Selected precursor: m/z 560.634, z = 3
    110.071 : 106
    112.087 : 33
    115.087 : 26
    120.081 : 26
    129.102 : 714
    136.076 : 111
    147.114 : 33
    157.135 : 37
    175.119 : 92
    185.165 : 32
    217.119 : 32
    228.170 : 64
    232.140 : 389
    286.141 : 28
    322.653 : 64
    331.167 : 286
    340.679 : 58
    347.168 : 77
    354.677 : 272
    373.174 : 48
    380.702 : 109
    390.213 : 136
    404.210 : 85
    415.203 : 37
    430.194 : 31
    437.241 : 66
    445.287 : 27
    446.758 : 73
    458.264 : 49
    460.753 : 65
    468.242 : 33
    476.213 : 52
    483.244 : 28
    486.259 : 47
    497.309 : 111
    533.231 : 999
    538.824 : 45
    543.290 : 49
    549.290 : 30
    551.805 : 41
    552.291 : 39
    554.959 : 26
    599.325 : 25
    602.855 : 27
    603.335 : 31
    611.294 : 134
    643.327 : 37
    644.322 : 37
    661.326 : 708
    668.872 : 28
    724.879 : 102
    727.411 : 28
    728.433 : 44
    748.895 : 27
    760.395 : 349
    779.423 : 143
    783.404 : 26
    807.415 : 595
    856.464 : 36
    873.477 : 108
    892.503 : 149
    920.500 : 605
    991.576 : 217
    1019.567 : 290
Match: YYRGAPVLVKGEDGR
Estimated confidence: secure
Cleavages seen: 10 of 14
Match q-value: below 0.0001
Protein: NADH-quinone oxidoreductase subunit I (nuoI, B2ULY5)
Protein positions: 70-84
Species: Akkermansia muciniphila
Observed mass: 1678.880 Da
Order taken from the database: Y1-A5
Peak assignments:
y5: 533.231
y6: 661.326
b8: 920.500
b7: 807.415
y2: 232.140
y7: 760.395
b9: 1019.567
y6^2: 331.167
b6^2: 354.677
a9: 991.576
a8: 892.503
a7: 779.423
b5: 611.294
immonium Y: 136.076
y7^2: 380.702
y8: 873.477
b13^2: 724.879
y1: 175.119
b7^2: 404.210
y3: 347.168
y8^2: 437.241
b8^2: 460.753
internal VK: 228.170
y6-NH3^2: 322.653
y4: 476.213
immonium R-NH3: 112.087
internal KGED: 430.194
y13-NH3^2: 668.872
parent-NH3^3: 554.959

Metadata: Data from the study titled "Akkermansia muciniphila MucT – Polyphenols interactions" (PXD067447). The sample comes from Akkermansia muciniphila ATCC BAA-835. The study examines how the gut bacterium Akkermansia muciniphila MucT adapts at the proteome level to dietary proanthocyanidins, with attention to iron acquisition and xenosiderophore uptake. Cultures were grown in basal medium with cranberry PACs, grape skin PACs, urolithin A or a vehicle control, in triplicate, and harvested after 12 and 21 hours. Proteins were proteolysed with trypsin. The instrument in this experiment was Orbitrap Exploris 480; ions were fragmented by HCD.